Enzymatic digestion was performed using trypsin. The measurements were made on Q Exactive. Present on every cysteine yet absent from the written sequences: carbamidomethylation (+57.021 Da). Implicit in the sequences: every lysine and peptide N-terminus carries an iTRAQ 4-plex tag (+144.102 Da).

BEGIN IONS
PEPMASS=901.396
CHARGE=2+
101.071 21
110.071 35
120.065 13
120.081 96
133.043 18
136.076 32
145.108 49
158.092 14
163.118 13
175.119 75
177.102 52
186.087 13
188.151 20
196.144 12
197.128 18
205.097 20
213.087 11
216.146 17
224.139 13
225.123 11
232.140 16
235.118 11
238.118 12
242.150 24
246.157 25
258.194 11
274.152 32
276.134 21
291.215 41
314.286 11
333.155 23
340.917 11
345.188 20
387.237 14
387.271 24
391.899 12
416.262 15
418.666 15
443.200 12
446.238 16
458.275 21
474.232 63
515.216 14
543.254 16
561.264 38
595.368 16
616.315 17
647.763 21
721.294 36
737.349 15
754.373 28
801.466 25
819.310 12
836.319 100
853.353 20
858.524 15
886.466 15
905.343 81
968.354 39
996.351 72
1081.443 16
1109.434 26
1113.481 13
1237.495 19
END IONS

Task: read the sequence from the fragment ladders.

Precursor neutral mass is 1800.777 Da (m/z 901.396, charge state 2+).

In the b series, reading runs from the N-terminus and begins at a proton (1.007):
b1 274.152: +273.145 = E with the terminal +144.10
b2 345.188: +71.036 = A
b3 474.232: +129.044 = E
b4 561.264: +87.032 = S
b5 721.294: +160.030 = C(+57.02)
b6 836.319: +115.025 = D
b7 996.351: +160.032 = C(+57.02)
b8 1109.434: +113.083 = L/I
b9 1237.495: +128.061 = Q
MH+ minus water minus the last b ion: 546.28 = a gap that this step does not resolve

Reading, N- to C-terminus: EAESCDCLQ[546.28 Da] (unresolved stretches are given as masses). Mass does not tell L from I, so L stands for either.

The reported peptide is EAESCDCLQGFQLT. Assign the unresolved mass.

546.28 Da is GFQLT, whose residues add up to 546.280.
Its calculated mass is 1800.778 Da, and the precursor gives 1800.777.

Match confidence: confident, 99%
Peak annotations: {"immonium Q": 101.071, "y(1)": 120.065, "immonium F": 120.081, "immonium C(cam)": 133.043, "tag ion": 145.108, "a(1)": 246.157, "b(1)": 274.152, "int(QGF)": 333.155, "b(2)": 345.188, "a(3)": 446.238, "b(3)": 474.232, "b(4)-H2O": 543.254, "b(4)": 561.264, "b(5)": 721.294, "b(6)": 836.319, "a(7)": 968.354, "b(7)": 996.351, "a(8)": 1081.443, "b(8)": 1109.434, "b(9)": 1237.495}